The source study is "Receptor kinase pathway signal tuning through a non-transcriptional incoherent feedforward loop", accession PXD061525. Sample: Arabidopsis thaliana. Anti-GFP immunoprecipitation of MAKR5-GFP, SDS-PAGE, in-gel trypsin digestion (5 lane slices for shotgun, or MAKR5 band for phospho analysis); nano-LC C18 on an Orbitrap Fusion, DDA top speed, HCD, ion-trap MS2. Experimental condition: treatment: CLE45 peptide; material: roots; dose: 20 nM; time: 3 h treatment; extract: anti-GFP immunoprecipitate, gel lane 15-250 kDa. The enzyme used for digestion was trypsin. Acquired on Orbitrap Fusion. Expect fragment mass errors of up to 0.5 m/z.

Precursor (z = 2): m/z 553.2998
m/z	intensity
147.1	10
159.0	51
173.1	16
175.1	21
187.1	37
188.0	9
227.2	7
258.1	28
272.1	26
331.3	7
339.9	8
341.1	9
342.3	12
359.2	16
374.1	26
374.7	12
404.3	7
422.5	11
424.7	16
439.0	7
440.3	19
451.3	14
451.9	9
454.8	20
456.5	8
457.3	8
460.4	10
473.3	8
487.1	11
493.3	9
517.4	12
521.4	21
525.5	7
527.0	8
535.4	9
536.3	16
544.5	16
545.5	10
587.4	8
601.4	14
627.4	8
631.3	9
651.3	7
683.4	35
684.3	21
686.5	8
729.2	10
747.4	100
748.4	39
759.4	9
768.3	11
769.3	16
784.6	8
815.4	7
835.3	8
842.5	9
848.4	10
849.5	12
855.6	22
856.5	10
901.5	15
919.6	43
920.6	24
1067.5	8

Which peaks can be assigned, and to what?
147.1 y1+
521.4 y4+
747.4 y6+
848.4 y7+
424.7 y7++
919.6 y8+
460.4 y8++
187.1 b2+
258.1 b3+
359.2 b4+
404.3 y3-H2O+
901.5 y8-H2O+
341.1 b4-H2O+
159.0 a2+
331.3 a4+
544.5 precursor-H2O++
748.4 y6+ isotope
920.6 y8+ isotope

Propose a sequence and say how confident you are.
SVATPEVM(ox)KK 0.99